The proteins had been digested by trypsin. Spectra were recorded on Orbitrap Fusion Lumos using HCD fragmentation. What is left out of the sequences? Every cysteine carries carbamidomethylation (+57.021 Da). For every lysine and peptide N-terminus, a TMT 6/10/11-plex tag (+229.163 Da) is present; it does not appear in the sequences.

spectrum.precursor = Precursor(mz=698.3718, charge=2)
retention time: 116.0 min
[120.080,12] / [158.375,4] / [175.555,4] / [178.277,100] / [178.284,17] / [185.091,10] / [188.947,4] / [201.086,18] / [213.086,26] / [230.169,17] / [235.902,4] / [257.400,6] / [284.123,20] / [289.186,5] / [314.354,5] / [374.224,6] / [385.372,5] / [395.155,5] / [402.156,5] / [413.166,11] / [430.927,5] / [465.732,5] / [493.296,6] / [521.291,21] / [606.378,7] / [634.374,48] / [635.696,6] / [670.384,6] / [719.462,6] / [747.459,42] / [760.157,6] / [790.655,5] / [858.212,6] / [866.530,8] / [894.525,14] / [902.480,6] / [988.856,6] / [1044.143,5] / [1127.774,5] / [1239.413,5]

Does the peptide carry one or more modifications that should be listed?
No, none.

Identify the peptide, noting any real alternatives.
SGFLLFPDAEA 0.99

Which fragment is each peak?
b2 374.224
b3 521.291
b4 634.374
b5 747.459
b6 894.525
y2-H2O 201.086
a3 493.296
a4 606.378
a5 719.462
a6 866.530
PDA internal 284.123
PDAE internal 413.166
immonium F 120.080
whole tag 230.169

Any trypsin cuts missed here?
Zero.

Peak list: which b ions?
b2, b3, b4, b5 and b6.

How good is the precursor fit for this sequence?
Calculated m/z: 698.3715; error: +0.4 ppm.

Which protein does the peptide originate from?
Adiponectin A (C1QB, J9P1G2, Canis lupus), residues 240 to 250; number of other genes with the same peptide: 1.